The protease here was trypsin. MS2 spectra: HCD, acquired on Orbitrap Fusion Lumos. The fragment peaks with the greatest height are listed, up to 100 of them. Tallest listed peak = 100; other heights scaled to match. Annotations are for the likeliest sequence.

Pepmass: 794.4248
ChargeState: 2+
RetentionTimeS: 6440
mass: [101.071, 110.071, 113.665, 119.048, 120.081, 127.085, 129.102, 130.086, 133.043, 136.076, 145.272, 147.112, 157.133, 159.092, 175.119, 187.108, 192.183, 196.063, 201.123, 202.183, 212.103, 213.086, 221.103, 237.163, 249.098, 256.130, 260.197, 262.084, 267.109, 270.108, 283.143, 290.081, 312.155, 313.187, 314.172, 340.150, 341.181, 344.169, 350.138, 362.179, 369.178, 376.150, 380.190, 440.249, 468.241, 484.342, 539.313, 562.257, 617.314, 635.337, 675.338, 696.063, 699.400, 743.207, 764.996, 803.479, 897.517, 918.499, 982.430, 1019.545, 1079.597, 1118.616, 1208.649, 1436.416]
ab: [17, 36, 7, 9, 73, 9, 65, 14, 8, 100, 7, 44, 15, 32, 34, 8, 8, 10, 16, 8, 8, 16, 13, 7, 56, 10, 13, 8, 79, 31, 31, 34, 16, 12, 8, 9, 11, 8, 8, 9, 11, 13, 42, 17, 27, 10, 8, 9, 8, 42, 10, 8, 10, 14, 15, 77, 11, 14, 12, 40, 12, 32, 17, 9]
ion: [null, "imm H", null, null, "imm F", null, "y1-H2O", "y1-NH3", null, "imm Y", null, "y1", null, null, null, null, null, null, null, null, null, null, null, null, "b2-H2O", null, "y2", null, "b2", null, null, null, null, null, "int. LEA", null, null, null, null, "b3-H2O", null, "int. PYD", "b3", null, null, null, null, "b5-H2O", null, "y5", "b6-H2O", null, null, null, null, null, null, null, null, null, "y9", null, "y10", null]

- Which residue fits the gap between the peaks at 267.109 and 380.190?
  Gap of 113.081 observed, consistent with residue mass 113.084 for leucine or isoleucine (L/I).

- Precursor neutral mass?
  First m/z − 1.00728, then × 2: 1586.835 Da.

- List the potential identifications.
  EHLEALFLPYDLK, probability 99%

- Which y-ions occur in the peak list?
  y1, y2, y5, y9 and y10.